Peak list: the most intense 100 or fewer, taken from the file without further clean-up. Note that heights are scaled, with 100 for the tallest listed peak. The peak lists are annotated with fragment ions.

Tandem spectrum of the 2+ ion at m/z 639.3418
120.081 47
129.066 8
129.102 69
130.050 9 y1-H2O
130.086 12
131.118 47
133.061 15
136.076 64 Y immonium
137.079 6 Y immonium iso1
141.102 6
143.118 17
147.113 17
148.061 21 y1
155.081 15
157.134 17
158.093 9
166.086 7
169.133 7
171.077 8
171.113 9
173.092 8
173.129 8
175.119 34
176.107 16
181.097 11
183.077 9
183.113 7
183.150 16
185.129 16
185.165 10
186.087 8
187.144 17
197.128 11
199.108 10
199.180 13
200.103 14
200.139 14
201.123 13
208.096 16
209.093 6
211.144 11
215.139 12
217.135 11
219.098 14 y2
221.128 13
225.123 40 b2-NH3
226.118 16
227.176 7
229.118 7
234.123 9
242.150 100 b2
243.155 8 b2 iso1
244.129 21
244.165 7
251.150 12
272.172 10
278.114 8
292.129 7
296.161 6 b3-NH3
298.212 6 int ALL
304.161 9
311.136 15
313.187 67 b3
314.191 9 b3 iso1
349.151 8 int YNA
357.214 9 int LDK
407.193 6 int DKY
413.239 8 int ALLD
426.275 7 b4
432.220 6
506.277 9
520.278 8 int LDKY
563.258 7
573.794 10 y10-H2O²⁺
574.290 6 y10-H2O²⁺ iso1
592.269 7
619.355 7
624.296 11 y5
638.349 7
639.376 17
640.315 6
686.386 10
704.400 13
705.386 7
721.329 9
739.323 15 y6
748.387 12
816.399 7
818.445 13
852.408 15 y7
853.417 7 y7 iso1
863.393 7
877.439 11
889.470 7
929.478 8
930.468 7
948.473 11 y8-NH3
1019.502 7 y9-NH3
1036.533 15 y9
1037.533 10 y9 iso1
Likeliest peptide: IQALLDKYNAE - 0.99
PTMs: none
Elemental formula: C57H92N14O19
Theoretical neutral mass: 1276.6663 Da
Intensity explained: 35%
Cleavages seen: 7 of 10
Taxon: Mus musculus
Precursor neutral mass: 1276.669 Da
Order not fixed by the main ion series: I1-Q2, K7-N9

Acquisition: The sample comes from Mus musculus. Kidney mitochondrial membranes (20 µg) digested with trypsin in 0.5% deoxycholate for 48 h; deoxycholate removed by ethyl acetate extraction; nano C18 reverse-phase LC, 84 min gradient; Q Exactive Plus, HCD top-10 DDA, label-free. Sample conditions: material: kidney mitochondrial membranes; genotype: wild type; health: healthy; time: age 4-5 weeks. The protease here was trypsin. Dissociation method: HCD.